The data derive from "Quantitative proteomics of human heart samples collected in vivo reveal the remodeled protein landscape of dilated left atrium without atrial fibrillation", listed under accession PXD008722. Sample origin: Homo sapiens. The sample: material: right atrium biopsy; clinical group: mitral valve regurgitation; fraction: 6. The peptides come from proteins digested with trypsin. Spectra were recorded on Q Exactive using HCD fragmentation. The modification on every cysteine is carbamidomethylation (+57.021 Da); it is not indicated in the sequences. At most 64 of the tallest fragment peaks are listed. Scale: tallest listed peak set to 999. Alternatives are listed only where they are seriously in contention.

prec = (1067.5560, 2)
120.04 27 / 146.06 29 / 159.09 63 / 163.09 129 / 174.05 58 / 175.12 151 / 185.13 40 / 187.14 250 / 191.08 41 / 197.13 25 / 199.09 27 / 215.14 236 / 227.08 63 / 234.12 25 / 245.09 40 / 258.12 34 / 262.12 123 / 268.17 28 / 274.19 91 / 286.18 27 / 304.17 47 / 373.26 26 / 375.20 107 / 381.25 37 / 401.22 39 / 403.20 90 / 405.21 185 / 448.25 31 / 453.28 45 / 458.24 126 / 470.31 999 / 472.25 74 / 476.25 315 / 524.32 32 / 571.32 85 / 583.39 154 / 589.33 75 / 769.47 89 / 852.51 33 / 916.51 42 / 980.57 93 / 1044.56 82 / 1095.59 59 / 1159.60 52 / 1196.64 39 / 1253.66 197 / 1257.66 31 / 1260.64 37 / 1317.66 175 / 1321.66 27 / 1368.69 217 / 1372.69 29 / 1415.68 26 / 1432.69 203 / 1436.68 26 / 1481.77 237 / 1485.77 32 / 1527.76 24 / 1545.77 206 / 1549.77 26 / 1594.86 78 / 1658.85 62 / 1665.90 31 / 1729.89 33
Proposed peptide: TLW[+3.9949]AILDGTDQM[+15.9949]WLPVVR
Probability correct: 90%
Modifications: oxidation to kynurenine on W3 and oxidation on M12; Elemental formula: C97H152N24O28S; Monoisotopic mass: 2133.0929 Da; Precursor mass error: +2.1 ppm; Backbone bonds with an ion: 16 of 17; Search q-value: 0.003; Residues the ladder does not order: T1-L2
Assigned peaks:
120.04 27 (?) / 146.06 29 (?) / 159.09 63 (W immonium) / 163.09 129 (?) / 174.05 58 (?) / 175.12 151 (y(1)) / 185.13 40 (internal-AI) / 187.14 250 (a(2)) / 191.08 41 (?) / 197.13 25 (b(2)-H2O) / 199.09 27 (?) / 215.14 236 (b(2)) / 227.08 63 (?) / 234.12 25 (internal-W[+3.9949]A-CO) / 245.09 40 (?) / 258.12 34 (?) / 262.12 123 (internal-W[+3.9949]A) / 268.17 28 (?) / 274.19 91 (y(2)) / 286.18 27 (?) / 304.17 47 (internal-LW[+3.9949]) / 373.26 26 (y(3)) / 375.20 107 (internal-LW[+3.9949]A) / 381.25 37 (?) / 401.22 39 (?) / 403.20 90 (?) / 405.21 185 (b(3)) / 448.25 31 (a(4)) / 453.28 45 (y(4)-NH3) / 458.24 126 (b(4)-H2O) / 470.31 999 (y(4)) / 472.25 74 (?) / 476.25 315 (b(4)) / 524.32 32 (?) / 571.32 85 (b(5)-H2O) / 583.39 154 (y(5)) / 589.33 75 (b(5)) / 769.47 89 (y(6)) / 852.51 33 (y(7)-CH4SO) / 916.51 42 (y(7)) / 980.57 93 (y(8)-CH4SO) / 1044.56 82 (y(8)) / 1095.59 59 (y(9)-CH4SO) / 1159.60 52 (y(9)) / 1196.64 39 (y(10)-CH4SO) / 1253.66 197 (y(11)-CH4SO) / 1257.66 31 (?) / 1260.64 37 (y(10)) / 1317.66 175 (y(11)) / 1321.66 27 (?) / 1368.69 217 (y(12)-CH4SO) / 1372.69 29 (?) / 1415.68 26 (?) / 1432.69 203 (y(12)) / 1436.68 26 (?) / 1481.77 237 (y(13)-CH4SO) / 1485.77 32 (?) / 1527.76 24 (y(13)-H2O) / 1545.77 206 (y(13)) / 1549.77 26 (?) / 1594.86 78 (y(14)-CH4SO) / 1658.85 62 (y(14)) / 1665.90 31 (y(15)-CH4SO) / 1729.89 33 (y(15))